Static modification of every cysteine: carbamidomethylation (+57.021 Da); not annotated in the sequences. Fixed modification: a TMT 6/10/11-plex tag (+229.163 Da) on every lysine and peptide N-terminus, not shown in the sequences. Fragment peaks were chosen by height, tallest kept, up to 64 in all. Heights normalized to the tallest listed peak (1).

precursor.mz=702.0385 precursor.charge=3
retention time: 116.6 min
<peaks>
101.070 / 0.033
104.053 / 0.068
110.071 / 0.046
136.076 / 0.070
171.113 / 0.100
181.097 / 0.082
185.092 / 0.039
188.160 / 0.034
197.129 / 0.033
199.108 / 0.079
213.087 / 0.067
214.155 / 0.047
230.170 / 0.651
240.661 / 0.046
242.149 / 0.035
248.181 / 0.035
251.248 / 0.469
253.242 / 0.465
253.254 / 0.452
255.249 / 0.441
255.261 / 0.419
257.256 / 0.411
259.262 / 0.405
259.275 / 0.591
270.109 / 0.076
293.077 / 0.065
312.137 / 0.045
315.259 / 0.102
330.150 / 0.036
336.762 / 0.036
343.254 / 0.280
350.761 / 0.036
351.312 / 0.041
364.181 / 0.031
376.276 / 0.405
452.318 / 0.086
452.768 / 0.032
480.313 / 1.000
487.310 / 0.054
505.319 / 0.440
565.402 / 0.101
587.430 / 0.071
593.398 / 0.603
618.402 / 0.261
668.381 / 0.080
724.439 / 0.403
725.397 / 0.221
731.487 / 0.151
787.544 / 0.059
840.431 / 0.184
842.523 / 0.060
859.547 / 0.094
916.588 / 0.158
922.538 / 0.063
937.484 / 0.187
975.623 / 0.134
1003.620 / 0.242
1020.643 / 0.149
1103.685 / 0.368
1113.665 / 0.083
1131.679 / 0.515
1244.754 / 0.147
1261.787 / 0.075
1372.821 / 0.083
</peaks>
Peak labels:
| m/z | ion |
|---|---|
| 376.276 | y1 |
| 505.319 | y2 |
| 668.381 | y3 |
| 725.397 | y4 |
| 840.431 | y5 |
| 937.484 | y6 |
| 343.254 | b1 |
| 480.313 | b2 |
| 240.661 | b2^2 |
| 593.398 | b3 |
| 724.439 | b4 |
| 922.538 | b6 |
| 487.310 | y2-18 |
| 452.768 | b6-18^2 |
| 315.259 | a1 |
| 452.318 | a2 |
| 565.402 | a3 |
| 270.109 | internal PDG |
| 312.137 | internal MPT-18 |
| 330.150 | internal MPT |
| 104.053 | imm(M) |
| 110.071 | imm(H) |
| 136.076 | imm(Y) |
| 230.170 | whole tag |
Best match: IHIMPTMNPDGYEK (confident)
Formula: C88[13C]8H152N20[15N]2O26S2
Theoretical neutral mass: 2103.0899 Da
Precursor error: +1.8 ppm
Cleavages seen: 11 of 13
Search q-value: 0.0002
Measured neutral mass: 2103.094 Da
Order not fixed by the main ion series: P5-T6, M7-N8
Probable second peptide in the scan: KISESQIQLLEK [z=3] - y3 618.402, y4 731.487, b3 787.544, y5 859.547, b4 916.588, b5 1003.620, b6 1131.679, b7 1244.754, b8 1372.821

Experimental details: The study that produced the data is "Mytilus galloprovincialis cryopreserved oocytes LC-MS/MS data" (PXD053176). The sample under study is from Mytilus galloprovincialis. Sample details: material: oocytes; multiplexed conditions: seawater control, DMSO 1.5 M, ethylene glycol 1.5 M, each cryoprotectant with flash freezing or monitored slow freezing; fraction: 6. The digesting enzyme was trypsin. Note that the instrument was LTQ Orbitrap Elite.